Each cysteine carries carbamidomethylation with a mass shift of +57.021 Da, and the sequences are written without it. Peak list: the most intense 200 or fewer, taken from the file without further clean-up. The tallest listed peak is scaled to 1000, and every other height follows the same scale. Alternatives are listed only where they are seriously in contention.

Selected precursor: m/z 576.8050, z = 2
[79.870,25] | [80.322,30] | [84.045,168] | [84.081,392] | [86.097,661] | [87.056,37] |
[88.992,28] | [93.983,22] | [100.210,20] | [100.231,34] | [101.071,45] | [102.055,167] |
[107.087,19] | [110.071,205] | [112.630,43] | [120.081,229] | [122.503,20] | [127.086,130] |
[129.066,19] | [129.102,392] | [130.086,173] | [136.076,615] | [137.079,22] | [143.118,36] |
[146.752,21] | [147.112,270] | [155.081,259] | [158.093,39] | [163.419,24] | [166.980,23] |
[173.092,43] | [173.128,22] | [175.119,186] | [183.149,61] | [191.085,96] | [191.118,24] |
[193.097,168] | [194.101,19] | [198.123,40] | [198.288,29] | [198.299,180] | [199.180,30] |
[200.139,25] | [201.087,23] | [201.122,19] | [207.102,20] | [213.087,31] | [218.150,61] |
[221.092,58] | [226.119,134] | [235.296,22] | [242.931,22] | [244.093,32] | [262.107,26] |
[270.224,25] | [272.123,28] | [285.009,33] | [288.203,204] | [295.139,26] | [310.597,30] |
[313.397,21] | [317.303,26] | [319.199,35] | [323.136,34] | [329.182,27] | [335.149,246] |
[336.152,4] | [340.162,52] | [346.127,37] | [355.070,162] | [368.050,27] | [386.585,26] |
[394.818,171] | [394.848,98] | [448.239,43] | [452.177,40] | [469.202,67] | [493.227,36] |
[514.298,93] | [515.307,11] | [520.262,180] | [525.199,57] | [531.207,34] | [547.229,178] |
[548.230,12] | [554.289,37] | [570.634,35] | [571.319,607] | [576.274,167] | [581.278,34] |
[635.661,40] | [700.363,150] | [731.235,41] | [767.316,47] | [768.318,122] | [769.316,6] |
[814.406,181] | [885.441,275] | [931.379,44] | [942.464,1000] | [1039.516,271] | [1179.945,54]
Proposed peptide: IPGANEGPELR - almost certain, 99%
Precursor error: +1.7 ppm
Explained intensity: 43%
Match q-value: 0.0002
Order taken from the database: P8-E9
Fragment assignments: 175.119 = y1+, 288.203 = y2+, 514.298 = y4+, 571.319 = y5+, 700.363 = y6+, 814.406 = y7+, 885.441 = y8+, 942.464 = y9+, 1039.516 = y10+, 520.262 = y10++, 158.093 = y1-NH3+, 554.289 = y5-NH3+, 183.149 = a2+, 226.119 = int. PGA, 340.162 = int. PGAN, 469.202 = int. PGANE, 84.045 = imm. E-H2O, 86.097 = imm. L/I, 87.056 = imm. N, 102.055 = imm. E

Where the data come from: Organism of origin: Schistosoma mansoni. The study maps the proteins of the esophagus and gut of adult Schistosoma mansoni to find vaccine candidates targeted by protective immunity. Dissected esophageal fragments and male heads were compared by shotgun proteomics with the posterior third of the male body, used as a reference proteome for relative quantification. Peptides were generated by digestion with trypsin.